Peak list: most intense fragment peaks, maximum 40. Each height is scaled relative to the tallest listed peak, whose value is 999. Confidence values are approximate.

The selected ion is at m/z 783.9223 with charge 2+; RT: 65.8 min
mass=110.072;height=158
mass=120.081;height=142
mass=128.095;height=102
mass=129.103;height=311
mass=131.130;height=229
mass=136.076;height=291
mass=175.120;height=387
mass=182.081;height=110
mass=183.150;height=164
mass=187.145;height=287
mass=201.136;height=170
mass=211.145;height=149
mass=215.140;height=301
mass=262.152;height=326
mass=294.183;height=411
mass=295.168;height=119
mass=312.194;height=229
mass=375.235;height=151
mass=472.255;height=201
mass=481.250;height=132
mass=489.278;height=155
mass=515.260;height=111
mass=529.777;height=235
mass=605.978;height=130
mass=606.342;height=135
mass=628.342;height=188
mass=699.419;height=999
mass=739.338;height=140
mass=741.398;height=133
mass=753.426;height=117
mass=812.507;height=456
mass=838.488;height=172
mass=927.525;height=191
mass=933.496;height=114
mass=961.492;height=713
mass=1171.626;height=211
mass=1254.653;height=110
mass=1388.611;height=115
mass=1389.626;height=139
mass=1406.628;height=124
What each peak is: 110.072 imm(H), 120.081 imm(F), 136.076 imm(Y), 182.081 y1, 294.183 internal PIT-18, 295.168 y2, 312.194 internal PIT, 481.250 b4, 529.777 b9^2+, 606.342 y5, 741.398 b6, 933.496 a8, 961.492 b8, 1171.626 b10, 1254.653 b11-18
Peptide candidates: {"KHSQFIGYPITLY": 0.50, "KHSQFLGYPITLY": 0.50}

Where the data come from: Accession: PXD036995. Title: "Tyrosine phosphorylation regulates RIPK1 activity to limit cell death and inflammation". Organism: Homo sapiens. The sample: strain: HEK293T; material: cells; genotype: overexpression of Flag-tagged human RIPK1; treatment: anti-Flag pull-down of Flag-RIPK1; extract: anti-Flag immunoprecipitate, in-gel tryptic digest. Proteolytic enzyme: trypsin. Data were collected with HCD fragmentation on Orbitrap Fusion.